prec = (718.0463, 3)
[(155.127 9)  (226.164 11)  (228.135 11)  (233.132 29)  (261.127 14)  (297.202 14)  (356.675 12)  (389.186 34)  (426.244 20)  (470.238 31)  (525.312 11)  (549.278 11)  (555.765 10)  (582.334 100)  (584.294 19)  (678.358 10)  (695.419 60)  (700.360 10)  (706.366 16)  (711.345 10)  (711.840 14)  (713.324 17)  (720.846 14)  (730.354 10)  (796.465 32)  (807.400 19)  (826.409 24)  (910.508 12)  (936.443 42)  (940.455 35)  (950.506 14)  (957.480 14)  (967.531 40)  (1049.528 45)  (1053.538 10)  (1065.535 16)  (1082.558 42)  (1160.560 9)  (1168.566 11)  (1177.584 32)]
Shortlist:
1. QTTVHYLNLDGNTLGVEAAK[Label:13C(6)15N(2)]: 0.99
Chemical formula: C87[13C]6H150N24[15N]2O32; Calculated mass: 2151.1051 Da; Explained intensity: 67%; Cleavages seen: 13 of 19; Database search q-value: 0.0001; Neutral mass: 2151.117 Da; Order taken from the database: Q1-Y6, L7-N8
What each peak is: 155.127 [y(1) +K[Label:13C(6)15N(2)]], 226.164 [y(2) +A], 297.202 [y(3) +A], 426.244 [y(4) +E], 525.312 [y(5) +V], 582.334 [y(6) +G], 695.419 [y(7) +L], 796.465 [y(8) +T], 910.508 [y(9) +N], 967.531 [y(10) +G], 1082.558 [y(11) +D], 730.354 [b(6)], 957.480 [b(8) +LN], 950.506 [y(10)-17], 1065.535 [y(11)-17], 549.278 [b(5)-18], 713.324 [b(6)-17], 356.675 [b(6)-18^2], 826.409 [b(7)-17], 940.455 [b(8)-17], 470.238 [b(8)-18^2], 1053.538 [b(9)-17], 1168.566 [b(10)-17], 584.294 [b(10)-18^2], 720.846 [b(13)-17^2], 228.135 [int(LN)]

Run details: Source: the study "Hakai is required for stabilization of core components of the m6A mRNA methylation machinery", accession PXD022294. Sample: Drosophila melanogaster. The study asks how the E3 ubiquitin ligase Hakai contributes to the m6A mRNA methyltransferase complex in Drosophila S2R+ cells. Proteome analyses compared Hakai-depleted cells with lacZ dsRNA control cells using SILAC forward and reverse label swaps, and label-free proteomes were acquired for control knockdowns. Protein cleavage by trypsin. How were the spectra acquired? On Q Exactive Plus, using HCD.